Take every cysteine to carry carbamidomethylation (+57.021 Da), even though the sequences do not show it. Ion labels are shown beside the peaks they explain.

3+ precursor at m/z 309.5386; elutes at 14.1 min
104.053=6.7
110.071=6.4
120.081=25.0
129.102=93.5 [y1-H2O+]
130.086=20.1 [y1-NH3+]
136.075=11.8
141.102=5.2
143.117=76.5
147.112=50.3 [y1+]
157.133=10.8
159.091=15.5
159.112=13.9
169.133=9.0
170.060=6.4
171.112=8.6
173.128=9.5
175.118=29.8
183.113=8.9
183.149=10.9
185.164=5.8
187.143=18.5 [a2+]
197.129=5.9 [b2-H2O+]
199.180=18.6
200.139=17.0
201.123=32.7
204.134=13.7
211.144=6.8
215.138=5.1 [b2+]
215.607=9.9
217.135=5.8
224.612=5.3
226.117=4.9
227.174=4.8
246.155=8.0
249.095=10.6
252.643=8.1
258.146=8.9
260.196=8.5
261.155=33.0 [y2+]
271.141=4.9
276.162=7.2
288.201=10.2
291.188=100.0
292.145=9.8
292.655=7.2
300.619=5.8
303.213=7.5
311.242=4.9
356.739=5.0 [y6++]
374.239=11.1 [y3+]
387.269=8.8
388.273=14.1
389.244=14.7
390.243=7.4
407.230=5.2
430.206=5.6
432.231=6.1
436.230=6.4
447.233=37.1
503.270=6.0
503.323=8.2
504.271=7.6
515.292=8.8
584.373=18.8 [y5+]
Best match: TLKPILNK 99%
Modifications: none | Formula: C43H79N11O11 | Share of listed intensity explained: 27% | Cleavages seen: 5 of 7 | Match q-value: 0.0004 | Observed mass: 925.594 Da

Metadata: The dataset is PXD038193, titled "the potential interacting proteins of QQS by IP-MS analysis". The biological material was derived from Arabidopsis thaliana. Anthers at flower stages 12-15 were collected; proteins were immunoprecipitated via the FLAG or GFP tag and analysed by LC-MS/MS on an LTQ instrument. Cleavage enzyme: trypsin. Spectra were acquired by HCD fragmentation; the instrument was LTQ.